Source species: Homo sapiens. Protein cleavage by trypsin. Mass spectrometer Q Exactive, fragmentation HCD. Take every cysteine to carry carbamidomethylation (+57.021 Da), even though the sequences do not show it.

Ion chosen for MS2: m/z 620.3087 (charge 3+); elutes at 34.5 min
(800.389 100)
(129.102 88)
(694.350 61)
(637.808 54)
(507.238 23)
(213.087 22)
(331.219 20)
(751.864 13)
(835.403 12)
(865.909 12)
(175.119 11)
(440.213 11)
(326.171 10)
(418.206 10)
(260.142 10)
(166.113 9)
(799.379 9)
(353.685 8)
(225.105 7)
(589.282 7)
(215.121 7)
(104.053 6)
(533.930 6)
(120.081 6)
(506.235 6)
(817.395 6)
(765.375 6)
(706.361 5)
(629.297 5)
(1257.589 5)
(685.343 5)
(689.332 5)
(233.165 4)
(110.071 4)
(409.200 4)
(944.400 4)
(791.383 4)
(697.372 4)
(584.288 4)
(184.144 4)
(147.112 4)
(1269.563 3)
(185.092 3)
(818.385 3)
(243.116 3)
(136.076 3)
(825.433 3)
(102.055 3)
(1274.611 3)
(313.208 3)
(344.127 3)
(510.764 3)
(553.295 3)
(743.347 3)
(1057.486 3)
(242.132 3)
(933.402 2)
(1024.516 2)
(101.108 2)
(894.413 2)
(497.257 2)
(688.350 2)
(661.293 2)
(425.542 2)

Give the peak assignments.
y1 +R 175.119
y2 +R 331.219
y2^2 166.113
y5 +PYD 706.361
y5^2 353.685
y6 +E 835.403
y6^2 418.206
y10^2 589.282
y11 +P 1274.611
y11^2 637.808
y12^2 +L 694.350
y13^2 +D 751.864
y14^2 +P 800.389
y14^3 533.930
y15^2 +M 865.909
b2 +KM 260.142
b10 1024.516
y2-H2O 313.208
y5-H2O 688.350
y5-NH3 689.332
y6-H2O 817.395
y6-NH3 818.385
y6-H2O^2 409.200
y7-NH3 933.402
y11-NH3 1257.589
y11-NH3^2 629.297
y12-H2O^2 685.343
y13-NH3^2 743.347
y14-H2O^2 791.383
b2-H2O 242.132
b2-NH3 243.116
a1 101.108
internal PD-CO 185.092
internal PD 213.087
internal PDL 326.171
internal MPD 344.127
internal PGAVD 440.213
immonium E 102.055
immonium M 104.053
immonium Y 136.076

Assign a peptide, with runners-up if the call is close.
1. KMPDLPGAVDEPYDRR (99%)